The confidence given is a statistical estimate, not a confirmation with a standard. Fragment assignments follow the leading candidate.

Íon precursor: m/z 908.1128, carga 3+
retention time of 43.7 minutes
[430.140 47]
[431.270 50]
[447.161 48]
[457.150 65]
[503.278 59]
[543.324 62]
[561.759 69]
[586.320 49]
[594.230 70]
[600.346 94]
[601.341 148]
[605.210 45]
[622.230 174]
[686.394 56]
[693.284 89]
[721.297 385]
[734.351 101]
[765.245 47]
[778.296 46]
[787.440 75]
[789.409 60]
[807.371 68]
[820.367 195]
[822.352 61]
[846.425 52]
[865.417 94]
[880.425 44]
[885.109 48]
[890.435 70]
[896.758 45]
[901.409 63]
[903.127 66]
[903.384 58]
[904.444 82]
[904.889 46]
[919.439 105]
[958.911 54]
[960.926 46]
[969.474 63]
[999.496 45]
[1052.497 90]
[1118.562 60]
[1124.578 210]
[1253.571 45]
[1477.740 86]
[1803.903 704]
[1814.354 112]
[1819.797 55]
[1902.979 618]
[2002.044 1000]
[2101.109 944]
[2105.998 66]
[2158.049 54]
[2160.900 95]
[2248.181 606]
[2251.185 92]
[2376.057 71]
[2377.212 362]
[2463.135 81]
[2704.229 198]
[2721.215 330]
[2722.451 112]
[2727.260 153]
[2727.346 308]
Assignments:
y4	503.278
y13++	789.409
y15 +PE	1803.903
y16 +V	1902.979
y17 +V	2002.044
y18 +V	2101.109
y19 +F	2248.181
y19++	1124.578
y20 +E	2377.212
y21+++ +C[Carbamidomethyl]	846.425
b6	622.230
b7 +V	721.297
b8 +V	820.367
b9 +V	919.439
b22	2463.135
b5-H2O	457.150
b9-H2O	901.409
b19-NH3++	1052.497
a6	594.230
Plausible peptides: {"AGGC[Carbamidomethyl]EFVVVPEVEFSREDLVNEIK": "90%"}
Calculated monoisotopic mass: 2721.3320 Da
Backbone bonds with an ion: 10 of 23
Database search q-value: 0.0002
Taxon: Escherichia coli
Observed mass: 2721.317 Da
Order not shown by the fragments: A1-G3, P10-E11, V12-V20, N21-E22, I23-K24

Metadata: Species in the dataset: Saccharomyces cerevisiae and Escherichia coli str. K-12 substr. W3110. Conditions of this sample: extract: newly synthesised protein eluate (amino acid-blocked streptavidin beads). Proteolysis was carried out with trypsin. These spectra were measured on Bruker Daltonics timsTOF series.